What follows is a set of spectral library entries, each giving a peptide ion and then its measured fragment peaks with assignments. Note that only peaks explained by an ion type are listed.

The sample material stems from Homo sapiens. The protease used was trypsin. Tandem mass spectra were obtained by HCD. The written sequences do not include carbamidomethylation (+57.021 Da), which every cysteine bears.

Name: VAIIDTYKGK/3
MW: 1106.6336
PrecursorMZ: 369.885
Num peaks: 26
129.1025 20 y1-H2O
136.0759 7 imm. Y
143.1180 43 a2
157.1337 58 internal AI-CO
171.1129 24 b2
185.1285 25 internal AI
199.1807 44 internal II-CO
201.1235 3 internal ID-CO
204.1340 9 y2
227.1758 10 internal II
229.1183 8 internal ID
292.1657 9 internal YK
298.6730 4 y5++
314.2181 5 y3-H2O
330.1672 5 internal IDT
332.2294 14 y3
403.7224 5 y7-H2O++
412.7287 22 y7++
469.2722 11 y8++
495.2924 11 y4
504.7883 9 y9++
596.3408 32 y5
693.3564 11 y6-H2O
711.3670 100 y6
806.4370 8 y7-H2O
824.4510 71 y7
Estimated probability: 99%

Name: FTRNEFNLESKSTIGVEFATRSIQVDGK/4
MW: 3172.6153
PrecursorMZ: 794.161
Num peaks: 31
120.0810 24 imm. F
129.1024 71 y1-H2O
147.1128 13 y1
186.1233 11 y2-H2O
204.1342 100 y2
216.1342 34 internal SK
319.1611 26 y3
418.2277 11 y4
455.2148 14 b7++
611.3378 22 y11++
648.3089 19 b5
675.0344 18 y19+++
727.3549 20 b12++
753.8979 48 y14++
768.8737 9 b13-H2O++
789.6640 36 precursor-H2O++++
789.9093 73 precursor-NH3++++
790.1575 68 precursor-NH3++++ isotope
810.4400 25 y15++
834.4225 12 b14++
860.9614 28 y16++
904.4830 90 y17++
909.4221 42 b7
919.4758 12 b24+++
968.5375 18 y18++
990.8444 37 b26+++
1012.0442 29 y19++
1022.5044 34 b8
1076.5720 15 y20++
1151.5480 67 b9
1238.5760 35 b10
Estimated probability: 99%